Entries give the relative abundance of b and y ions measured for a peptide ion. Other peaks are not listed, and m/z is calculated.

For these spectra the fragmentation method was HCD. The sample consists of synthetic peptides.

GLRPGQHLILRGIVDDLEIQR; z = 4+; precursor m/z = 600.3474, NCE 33
171.11(16) (b2)
175.12(29) (y1)
208.63(3) (y3++)
303.18(19) (y2)
327.21(7) (b3)
329.70(3) (y5++)
373.71(78) (b7++)
414.59(4) (b11+++)
416.26(76) (y3)
430.25(45) (b8++)
471.29(12) (b13+++)
481.29(7) (b5)
486.79(9) (b9++)
494.26(3) (y8++)
504.32(10) (b14+++)
542.66(21) (b15+++)
543.33(13) (b10++)
545.30(60) (y4)
581.00(55) (b16+++)
597.35(24) (y15+++)
609.35(59) (b6)
658.39(26) (y5)
713.90(26) (y12++)
746.41(25) (b7)
770.45(100) (y13++)
773.42(21) (y6)
813.48(10) (b15++)
826.99(58) (y14++)
871.00(52) (b16++)
888.44(13) (y7)
895.52(8) (y15++)
927.54(11) (b17++)
992.06(7) (b18++)

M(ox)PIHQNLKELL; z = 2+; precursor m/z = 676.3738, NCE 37
132.10(54) (y1)
245.10(50) (b2)
245.19(56) (y2)
358.18(82) (b3)
369.17(38) (b6++)
495.24(18) (b4)
502.32(17) (y4)
554.28(42) (b9++)
623.30(36) (b5)
737.34(69) (b6)
850.42(100) (b7)
994.57(24) (y8)
1107.56(14) (b9)

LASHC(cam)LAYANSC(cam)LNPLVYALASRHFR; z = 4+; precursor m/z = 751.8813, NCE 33
175.12(25) (y1)
185.13(9) (b2)
272.16(2) (b3)
322.19(2) (y2)
407.23(2) (y10+++)
409.22(5) (b4)
458.72(6) (b8++)
459.25(6) (y3)
477.27(3) (y12+++)
479.27(5) (y8++)
551.26(5) (b10++)
560.80(11) (y9++)
569.25(16) (b5)
594.78(4) (b11++)
610.34(16) (y10++)
666.88(11) (y11++)
682.33(15) (b6)
715.41(100) (y12++)
753.37(38) (b7)
772.43(56) (y13++)
773.42(23) (y6)
828.97(37) (y14++)
849.43(3) (b23+++)
908.99(26) (y15++)
916.43(24) (b8)
952.50(27) (y16++)
964.48(6) (y25+++)
987.47(15) (b9)
1009.52(17) (y17++)
1045.04(8) (y18++)
1101.51(4) (b10)
1120.60(4) (y9)
1188.55(3) (b11)

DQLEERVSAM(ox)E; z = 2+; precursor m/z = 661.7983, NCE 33
148.06(10) (y1)
244.09(100) (b2)
295.10(31) (y2)
357.18(11) (b3)
366.13(7) (y3)
386.19(1) (b6++)
435.72(1) (b7++)
453.16(3) (y4)
479.24(2) (b8++)
486.22(2) (b4)
552.23(1) (y5)
615.26(1) (b5)
708.33(8) (y6)
771.36(11) (b6)
837.38(20) (y7)
870.43(7) (b7)
957.46(11) (b8)
966.42(31) (y8)
1028.50(15) (b9)
1079.50(29) (y9)
1175.54(2) (b10)

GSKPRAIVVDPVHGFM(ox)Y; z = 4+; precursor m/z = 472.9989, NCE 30
137.08(6) (b3++)
145.06(2) (b2)
182.08(47) (y1)
263.66(1) (b5++)
273.16(1) (b3)
299.18(1) (b6++)
329.12(1) (y2)
341.87(2) (b10+++)
355.72(9) (b7++)
374.22(1) (b11+++)
405.25(24) (b8++)
433.70(1) (y7++)
452.93(19) (b13+++)
454.79(15) (b9++)
471.94(100) (b14+++)
512.30(88) (b10++)
520.96(80) (b15+++)
560.83(11) (b11++)
569.97(41) (b16+++)
597.35(3) (b6)
610.36(8) (b12++)
678.89(2) (b13++)
707.40(7) (b14++)
710.43(5) (b7)
780.94(4) (b15++)
809.50(7) (b8)
908.57(2) (b9)
1023.59(5) (b10)

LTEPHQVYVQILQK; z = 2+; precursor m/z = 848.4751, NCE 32
147.11(32) (y1)
215.14(15) (b2)
275.17(36) (y2)
388.26(45) (y3)
501.34(15) (y4)
534.28(9) (b9++)
598.31(31) (b10++)
628.36(37) (y10++)
629.40(15) (y5)
654.85(7) (b11++)
676.89(100) (y11++)
706.35(21) (b6)
728.47(16) (y6)
791.93(8) (y13++)
805.42(29) (b7)
891.53(37) (y7)
968.48(23) (b8)
990.60(37) (y8)
1067.55(28) (b9)
1118.66(38) (y9)
1195.61(47) (b10)
1255.72(12) (y10)
1308.69(28) (b11)
1352.77(17) (y11)
1421.78(16) (b12)
1549.84(7) (b13)

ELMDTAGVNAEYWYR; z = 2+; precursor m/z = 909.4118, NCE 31
175.12(20) (y1)
243.13(70) (b2)
338.18(27) (y2)
374.17(5) (b3)
489.20(8) (b4)
524.26(27) (y3)
590.25(7) (b5)
661.29(4) (b6)
687.32(36) (y4)
718.31(5) (b7)
788.35(1) (y13++)
816.37(18) (y5)
817.38(12) (b8)
887.40(23) (y6)
1001.45(79) (y7)
1002.46(47) (b10)
1100.52(21) (y8)
1157.54(100) (y9)
1228.57(48) (y10)
1329.62(25) (y11)
1444.65(26) (y12)
1575.69(9) (y13)

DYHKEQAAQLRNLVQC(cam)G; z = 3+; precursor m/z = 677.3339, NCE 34
236.07(100) (y2)
364.13(11) (y3)
416.16(60) (b3)
436.70(3) (b7++)
544.25(19) (b4)
670.84(10) (b11++)
673.29(12) (b5)
727.86(51) (b12++)
784.40(71) (b13++)
801.35(8) (b6)
833.94(41) (b14++)
846.43(6) (y7)
872.39(6) (b7)
897.97(16) (b15++)
943.43(6) (b8)
959.51(4) (y8)
1071.49(4) (b9)
1087.57(4) (y9)

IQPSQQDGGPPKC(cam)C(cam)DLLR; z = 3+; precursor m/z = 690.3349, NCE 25
175.12(1) (y1)
242.15(19) (b2)
288.20(1) (y2)
401.29(2) (y3)
516.31(1) (y4)
531.27(1) (y8++)
579.79(1) (y9++)
608.30(1) (y10++)
636.81(2) (y11++)
676.34(1) (y5)
694.33(1) (y12++)
758.36(2) (y13++)
822.39(2) (y14++)
836.38(1) (y6)
865.90(3) (y15++)
914.43(100) (y16++)
978.46(1) (y17++)
1061.52(1) (y8)
1158.58(1) (y9)
1215.60(1) (y10)
1272.62(2) (y11)
1387.65(1) (y12)
1515.70(1) (y13)

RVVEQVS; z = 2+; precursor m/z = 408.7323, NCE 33
106.05(18) (y1)
205.12(8) (y2)
256.18(9) (b2)
355.25(33) (b3)
484.29(100) (b4)
612.35(79) (b5)

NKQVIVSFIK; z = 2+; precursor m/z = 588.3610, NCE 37
147.11(100) (y1)
243.15(71) (b2)
260.20(58) (y2)
292.18(3) (b5++)
371.20(57) (b3)
407.27(35) (y3)
470.27(20) (b4)
494.30(91) (y4)
531.34(10) (y9++)
583.36(10) (b5)
593.37(62) (y5)
682.42(6) (b6)
706.45(74) (y6)
769.46(9) (b7)
805.52(92) (y7)
933.58(64) (y8)

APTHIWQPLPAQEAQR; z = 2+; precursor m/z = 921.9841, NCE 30
169.10(4) (b2)
175.12(5) (y1)
270.14(1) (b3)
303.18(1) (y2)
374.21(8) (y3)
407.20(34) (b4)
520.29(37) (b5)
631.32(3) (y5)
702.35(1) (y6)
706.37(13) (b6)
787.42(7) (y13++)
799.41(26) (y7)
834.43(22) (b7)
886.47(2) (y15++)
912.49(4) (y8)
931.48(2) (b8)
1009.54(100) (y9)
1044.56(4) (b9)
1137.60(24) (y10)
1323.68(59) (y11)
1436.76(13) (y12)
1674.87(2) (y14)